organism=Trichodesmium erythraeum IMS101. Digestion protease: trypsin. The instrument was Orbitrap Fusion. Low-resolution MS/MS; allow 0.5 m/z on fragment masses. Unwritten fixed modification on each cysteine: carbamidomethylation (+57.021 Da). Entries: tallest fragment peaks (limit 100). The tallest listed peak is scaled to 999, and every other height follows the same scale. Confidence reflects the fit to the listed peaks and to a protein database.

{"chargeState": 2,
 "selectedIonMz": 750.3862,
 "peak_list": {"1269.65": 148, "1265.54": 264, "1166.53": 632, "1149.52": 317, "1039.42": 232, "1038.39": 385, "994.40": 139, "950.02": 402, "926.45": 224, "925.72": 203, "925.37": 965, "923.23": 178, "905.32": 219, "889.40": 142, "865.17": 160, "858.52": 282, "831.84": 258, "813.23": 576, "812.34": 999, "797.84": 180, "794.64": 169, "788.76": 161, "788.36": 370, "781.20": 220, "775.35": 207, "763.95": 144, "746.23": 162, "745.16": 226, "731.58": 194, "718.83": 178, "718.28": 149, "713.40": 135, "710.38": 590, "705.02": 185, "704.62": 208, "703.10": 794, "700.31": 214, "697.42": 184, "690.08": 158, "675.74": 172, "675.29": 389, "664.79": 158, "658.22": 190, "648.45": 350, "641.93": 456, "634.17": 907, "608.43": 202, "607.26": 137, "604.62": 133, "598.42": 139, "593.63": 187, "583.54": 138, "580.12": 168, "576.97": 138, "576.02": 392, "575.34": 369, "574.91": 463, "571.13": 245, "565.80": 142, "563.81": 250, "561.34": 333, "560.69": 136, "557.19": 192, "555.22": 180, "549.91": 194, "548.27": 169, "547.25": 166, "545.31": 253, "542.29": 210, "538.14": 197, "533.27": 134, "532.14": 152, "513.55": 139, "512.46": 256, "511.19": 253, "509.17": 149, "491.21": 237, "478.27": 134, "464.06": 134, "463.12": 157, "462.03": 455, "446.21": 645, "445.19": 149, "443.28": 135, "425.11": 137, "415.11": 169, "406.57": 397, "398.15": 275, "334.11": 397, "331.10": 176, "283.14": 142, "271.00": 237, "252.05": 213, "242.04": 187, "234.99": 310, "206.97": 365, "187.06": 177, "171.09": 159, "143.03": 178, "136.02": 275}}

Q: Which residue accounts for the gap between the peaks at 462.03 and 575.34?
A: For a gap of 113.31, the match is leucine or isoleucine (L/I), with residue mass 113.08.

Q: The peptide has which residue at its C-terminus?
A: Arginine (R)

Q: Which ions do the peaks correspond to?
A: 446.21 y4, 561.34 y5 +D, 675.29 y6 +N, 812.34 y7 +H, 406.57 y7^2, 925.37 y8 +L, 1038.39 y9 +L, 1166.53 y10 +Q, 1265.54 y11 +V, 234.99 b2 +M[Oxidation]S, 334.11 b3 +V, 462.03 b4 +Q, 575.34 b5 +L, 658.22 y6-NH3, 445.19 b4-NH3, 557.19 b5-H2O, 206.97 a2, 547.25 a5, 463.12 b4 M+1, 813.23 y7 M+1, 1039.42 y9 M+1

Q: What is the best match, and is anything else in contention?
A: M[Oxidation]SVQLLHNDALSR (secure)

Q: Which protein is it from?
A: Glycogen synthase (glgA, Q113E3), residues 330 to 342.

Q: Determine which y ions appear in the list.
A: y4, y5, y6, y7, y8, y9, y10 and y11.

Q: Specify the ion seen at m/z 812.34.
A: m/z 812.34 is y7: the last 7 residues (HNDALSR), charge 1+.